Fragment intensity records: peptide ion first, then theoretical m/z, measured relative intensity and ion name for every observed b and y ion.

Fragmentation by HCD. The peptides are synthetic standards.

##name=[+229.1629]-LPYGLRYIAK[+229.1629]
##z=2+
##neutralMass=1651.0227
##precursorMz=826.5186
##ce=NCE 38
| m/e | int (%) | Ion |
| ----- | ----- | ----- |
| 343.254 | 100 | b1 |
| 376.276 | 25 | y1 |
| 440.307 | 4 | b2 |
| 447.313 | 19 | y2 |
| 465.292 | 3 | b6^2+ |
| 496.826 | 2 | y6^2+ |
| 525.337 | 3 | y7^2+ |
| 560.397 | 10 | y3 |
| 603.370 | 6 | b3 |
| 638.884 | 2 | b9^2+ |
| 655.395 | 33 | y9^2+ |
| 660.392 | 6 | b4 |
| 723.460 | 13 | y4 |
| 773.476 | 5 | b5 |
| 879.561 | 2 | y5 |
| 929.577 | 4 | b6 |
| 992.645 | 1 | y6 |
| 1049.667 | 4 | y7 |
| 1205.724 | 1 | b8 |
| 1212.730 | 3 | y8 |
| 1276.761 | 4 | b9 |
| 1309.783 | 56 | y9 |

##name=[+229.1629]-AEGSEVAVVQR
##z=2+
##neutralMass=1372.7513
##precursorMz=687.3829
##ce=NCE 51
| m/e | int (%) | Ion |
| ----- | ----- | ----- |
| 175.119 | 76 | y1 |
| 301.207 | 34 | b1 |
| 303.178 | 12 | y2 |
| 430.250 | 25 | b2 |
| 487.271 | 16 | b3 |
| 501.314 | 4 | y4 |
| 572.352 | 4 | y5 |
| 574.303 | 29 | b4 |
| 671.420 | 4 | y6 |
| 703.346 | 100 | b5 |
| 802.414 | 31 | b6 |
| 873.452 | 15 | b7 |
| 944.516 | 3 | y9 |
| 972.520 | 1 | b8 |

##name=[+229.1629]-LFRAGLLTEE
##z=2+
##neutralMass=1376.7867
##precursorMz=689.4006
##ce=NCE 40
| m/e | int (%) | Ion |
| ----- | ----- | ----- |
| 148.060 | 59 | y1 |
| 277.103 | 25 | y2 |
| 343.254 | 91 | b1 |
| 378.151 | 25 | y3 |
| 387.745 | 50 | b5^2+ |
| 444.287 | 81 | b6^2+ |
| 490.323 | 41 | b2 |
| 491.235 | 6 | y4 |
| 500.829 | 91 | b7^2+ |
| 551.353 | 66 | b8^2+ |
| 615.874 | 100 | b9^2+ |
| 646.424 | 12 | b3 |
| 717.461 | 6 | b4 |
| 774.482 | 22 | b5 |
| 887.566 | 47 | b6 |
| 1000.651 | 25 | b7 |
| 1035.547 | 41 | y9 |
| 1101.698 | 6 | b8 |

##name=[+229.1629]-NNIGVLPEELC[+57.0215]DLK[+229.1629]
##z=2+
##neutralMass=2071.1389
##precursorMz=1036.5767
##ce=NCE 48
| m/e | int (%) | Ion |
| ----- | ----- | ----- |
| 344.213 | 76 | b1 |
| 376.276 | 32 | y1 |
| 458.256 | 100 | b2 |
| 489.360 | 32 | y2 |
| 571.340 | 32 | b3 |
| 604.387 | 5 | y3 |
| 628.362 | 81 | b4 |
| 727.430 | 20 | b5 |
| 764.417 | 4 | y4 |
| 840.514 | 5 | b6 |
| 877.501 | 2 | y5 |
| 1232.639 | 1 | y8 |

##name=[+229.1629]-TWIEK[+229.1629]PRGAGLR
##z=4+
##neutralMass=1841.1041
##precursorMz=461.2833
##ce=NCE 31
| m/e | int (%) | Ion |
| ----- | ----- | ----- |
| 175.119 | 29 | y1 |
| 331.218 | 8 | b1 |
| 345.224 | 4 | y3 |
| 361.903 | 100 | y8^3+ |
| 363.722 | 18 | y7^2+ |
| 404.917 | 2 | y9^3+ |
| 416.262 | 3 | y4 |
| 442.612 | 4 | y10^3+ |
| 457.283 | 22 | b7^3+ |
| 473.283 | 20 | y5 |
| 476.291 | 2 | b8^3+ |
| 499.970 | 1 | b9^3+ |
| 504.638 | 14 | y11^3+ |
| 517.297 | 34 | b2 |
| 518.977 | 28 | b10^3+ |
| 542.351 | 3 | y8^2+ |
| 556.671 | 40 | b11^3+ |
| 558.845 | 37 | b5^2+ |
| 606.872 | 4 | y9^2+ |
| 607.371 | 3 | b6^2+ |
| 630.381 | 17 | b3 |
| 663.414 | 3 | y10^2+ |
| 726.437 | 1 | y7 |
| 756.454 | 7 | y11^2+ |
| 759.424 | 24 | b4 |
| 777.961 | 3 | b10^2+ |

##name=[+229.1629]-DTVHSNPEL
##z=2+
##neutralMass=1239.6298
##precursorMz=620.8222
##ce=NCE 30
| m/e | int (%) | Ion |
| ----- | ----- | ----- |
| 261.145 | 4 | y2 |
| 341.690 | 17 | b4^2+ |
| 345.197 | 3 | b1 |
| 358.197 | 100 | y3 |
| 385.206 | 15 | b5^2+ |
| 442.227 | 83 | b6^2+ |
| 446.245 | 5 | b2 |
| 472.240 | 9 | y4 |
| 490.754 | 28 | b7^2+ |
| 545.313 | 24 | b3 |
| 555.275 | 88 | b8^2+ |
| 559.272 | 2 | y5 |
| 682.372 | 26 | b4 |
| 696.331 | 3 | y6 |
| 769.404 | 15 | b5 |
| 883.447 | 44 | b6 |

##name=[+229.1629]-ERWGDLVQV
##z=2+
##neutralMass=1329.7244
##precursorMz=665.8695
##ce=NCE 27
| m/e | int (%) | Ion |
| ----- | ----- | ----- |
| 246.145 | 18 | y2 |
| 345.213 | 3 | y3 |
| 437.224 | 45 | b5^2+ |
| 458.297 | 4 | y4 |
| 493.766 | 8 | b6^2+ |
| 515.314 | 2 | b2 |
| 543.301 | 31 | b7^2+ |
| 607.330 | 100 | b8^2+ |
| 873.442 | 8 | b5 |
| 1085.594 | 19 | b7 |
| 1213.653 | 1 | b8 |

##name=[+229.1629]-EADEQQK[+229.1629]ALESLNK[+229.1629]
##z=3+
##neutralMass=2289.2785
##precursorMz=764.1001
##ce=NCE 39
| m/e | int (%) | Ion |
| ----- | ----- | ----- |
| 359.213 | 49 | b1 |
| 376.276 | 39 | y1 |
| 430.250 | 22 | b2 |
| 490.319 | 46 | y2 |
| 545.277 | 100 | b3 |
| 603.403 | 20 | y3 |
| 644.351 | 64 | b7^2+ |
| 674.319 | 28 | b4 |
| 679.869 | 68 | b8^2+ |
| 680.932 | 19 | y8^2+ |
| 690.435 | 60 | y4 |
| 736.411 | 43 | b9^2+ |
| 744.961 | 14 | y9^2+ |
| 800.933 | 55 | b10^2+ |
| 802.378 | 20 | b5 |
| 808.990 | 17 | y10^2+ |
| 819.477 | 40 | y5 |
| 844.449 | 26 | b11^2+ |
| 873.512 | 50 | y11^2+ |
| 900.991 | 10 | b12^2+ |
| 930.437 | 16 | b6 |
| 931.025 | 11 | y12^2+ |
| 932.561 | 30 | y6 |
| 958.012 | 19 | b13^2+ |
| 966.544 | 24 | y13^2+ |
| 1003.599 | 30 | y7 |
| 1358.732 | 4 | b8 |

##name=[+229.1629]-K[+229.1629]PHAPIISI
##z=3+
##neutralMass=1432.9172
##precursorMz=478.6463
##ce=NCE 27
| m/e | int (%) | Ion |
| ----- | ----- | ----- |
| 132.102 | 15 | y1 |
| 219.134 | 53 | y2 |
| 332.218 | 4 | y3 |
| 411.274 | 9 | b3^2+ |
| 446.792 | 52 | b4^2+ |
| 495.318 | 7 | b5^2+ |
| 542.355 | 2 | y5 |
| 551.860 | 100 | b6^2+ |
| 587.428 | 2 | b1 |
| 608.403 | 79 | b7^2+ |
| 651.919 | 21 | b8^2+ |
| 892.577 | 1 | b4 |

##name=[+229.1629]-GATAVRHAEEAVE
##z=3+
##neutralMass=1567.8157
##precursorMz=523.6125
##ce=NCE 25
| m/e | int (%) | Ion |
| ----- | ----- | ----- |
| 148.060 | 23 | y1 |
| 247.129 | 10 | y2 |
| 497.293 | 2 | b8^2+ |
| 561.815 | 4 | b9^2+ |
| 626.336 | 12 | b10^2+ |
| 661.854 | 100 | b11^2+ |
| 711.389 | 51 | b12^2+ |

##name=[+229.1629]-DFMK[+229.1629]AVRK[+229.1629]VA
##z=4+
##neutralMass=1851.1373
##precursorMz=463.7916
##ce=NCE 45
| m/e | int (%) | Ion |
| ----- | ----- | ----- |
| 189.123 | 5 | y2 |
| 345.197 | 87 | b1 |
| 351.745 | 2 | y4^2+ |
| 401.279 | 5 | y5^2+ |
| 410.620 | 6 | y7^3+ |
| 436.262 | 5 | b7^3+ |
| 436.798 | 10 | y6^2+ |
| 454.300 | 2 | y8^3+ |
| 490.786 | 100 | b4^2+ |
| 492.266 | 69 | b2 |
| 503.323 | 28 | y9^3+ |
| 526.304 | 51 | b5^2+ |
| 546.381 | 23 | y3 |
| 575.838 | 17 | b6^2+ |
| 623.306 | 19 | b3 |
| 653.889 | 18 | b7^2+ |

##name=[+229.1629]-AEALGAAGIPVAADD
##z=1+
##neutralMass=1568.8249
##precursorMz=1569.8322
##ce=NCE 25
| m/e | int (%) | Ion |
| ----- | ----- | ----- |
| 430.250 | 2 | b2 |
| 501.287 | 3 | b3 |
| 587.267 | 8 | y6 |
| 614.371 | 8 | b4 |
| 671.393 | 4 | b5 |
| 700.351 | 1 | y7 |
| 742.430 | 10 | b6 |
| 813.467 | 16 | b7 |
| 828.410 | 1 | y9 |
| 870.488 | 20 | b8 |
| 956.468 | 2 | y11 |
| 983.572 | 100 | b9 |
| 1140.589 | 1 | y13 |
| 1179.693 | 10 | b11 |
| 1250.731 | 5 | b12 |
| 1321.768 | 4 | b13 |
| 1436.795 | 8 | b14 |

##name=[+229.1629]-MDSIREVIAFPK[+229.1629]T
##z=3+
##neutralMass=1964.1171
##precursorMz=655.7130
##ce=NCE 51
| m/e | int (%) | Ion |
| ----- | ----- | ----- |
| 120.066 | 3 | y1 |
| 287.692 | 3 | y3^2+ |
| 361.211 | 25 | b1 |
| 416.731 | 24 | b5^2+ |
| 453.287 | 3 | y6^2+ |
| 476.238 | 100 | b2 |
| 477.323 | 22 | y2 |
| 481.252 | 26 | b6^2+ |
| 530.787 | 16 | b7^2+ |
| 563.270 | 84 | b3 |
| 574.376 | 56 | y3 |
| 587.329 | 12 | b8^2+ |
| 622.847 | 9 | b9^2+ |
| 676.354 | 31 | b4 |
| 721.445 | 8 | y4 |
| 792.482 | 4 | y5 |
| 832.455 | 5 | b5 |
| 961.497 | 4 | b6 |
| 1060.566 | 8 | b7 |
| 1173.650 | 5 | b8 |
| 1244.687 | 3 | b9 |

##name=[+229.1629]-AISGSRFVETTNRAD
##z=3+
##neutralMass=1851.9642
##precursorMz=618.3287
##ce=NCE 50
| m/e | int (%) | Ion |
| ----- | ----- | ----- |
| 134.045 | 20 | y1 |
| 205.082 | 10 | y2 |
| 301.207 | 100 | b1 |
| 361.183 | 8 | y3 |
| 401.243 | 28 | b6^2+ |
| 414.291 | 61 | b2 |
| 474.777 | 8 | b7^2+ |
| 475.226 | 11 | y4 |
| 501.323 | 40 | b3 |
| 524.311 | 8 | b8^2+ |
| 558.345 | 35 | b4 |
| 576.274 | 12 | y5 |
| 588.832 | 16 | b9^2+ |
| 645.377 | 19 | b5 |
| 677.321 | 22 | y6 |
| 746.901 | 4 | b12^2+ |
| 806.364 | 14 | y7 |
| 905.432 | 11 | y8 |
| 1052.501 | 6 | y9 |